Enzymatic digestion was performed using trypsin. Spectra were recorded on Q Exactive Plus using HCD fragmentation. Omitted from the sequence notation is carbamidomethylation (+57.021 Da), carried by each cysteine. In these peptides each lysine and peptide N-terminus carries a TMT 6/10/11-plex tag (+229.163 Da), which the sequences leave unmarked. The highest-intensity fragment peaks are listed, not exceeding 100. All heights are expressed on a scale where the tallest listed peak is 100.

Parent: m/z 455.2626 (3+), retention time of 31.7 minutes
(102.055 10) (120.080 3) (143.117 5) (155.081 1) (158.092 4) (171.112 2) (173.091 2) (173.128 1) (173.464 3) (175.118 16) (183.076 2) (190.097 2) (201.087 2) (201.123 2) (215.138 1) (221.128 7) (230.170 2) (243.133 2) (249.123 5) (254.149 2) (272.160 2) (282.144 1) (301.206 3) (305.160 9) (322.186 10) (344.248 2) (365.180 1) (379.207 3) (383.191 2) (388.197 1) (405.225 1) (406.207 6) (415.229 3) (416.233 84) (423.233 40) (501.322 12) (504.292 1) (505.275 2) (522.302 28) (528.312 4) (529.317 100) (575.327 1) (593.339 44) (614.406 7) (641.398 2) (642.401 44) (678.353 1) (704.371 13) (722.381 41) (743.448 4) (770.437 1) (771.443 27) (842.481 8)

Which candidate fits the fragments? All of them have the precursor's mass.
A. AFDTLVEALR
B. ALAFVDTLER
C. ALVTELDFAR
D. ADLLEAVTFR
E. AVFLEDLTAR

Answer: D, ADLLEAVTFR. The b and y ions that match come to 2 for A, 2 for B, 4 for C, 12 for D and 2 for E.

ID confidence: very high, 99%
Ions assigned: {"y1": 175.118, "y2": 322.186, "y3": 423.233, "y4": 522.302, "y5": 593.339, "y6": 722.381, "b1": 301.206, "b2": 416.233, "b3": 529.317, "b4": 642.401, "b5": 771.443, "b6": 842.481, "y1-NH3": 158.092, "y2-NH3": 305.160, "y3-H2O": 405.225, "y3-NH3": 406.207, "y4-H2O": 504.292, "y4-NH3": 505.275, "y5-H2O": 575.327, "y6-H2O": 704.371, "a3": 501.322, "a4": 614.406, "a5": 743.448, "internal AV-CO": 143.117, "internal AV": 171.112, "internal EA-CO": 173.091, "internal VT-CO": 173.128, "internal EA-H2O": 183.076, "internal EA": 201.087, "internal VT": 201.123, "internal LE-CO": 215.138, "internal TF-CO": 221.128, "internal LE": 243.133, "internal TF": 249.123, "internal AVT-H2O": 254.149, "internal AVT": 272.160, "immonium E": 102.055, "immonium F": 120.080, "intact tag": 230.170}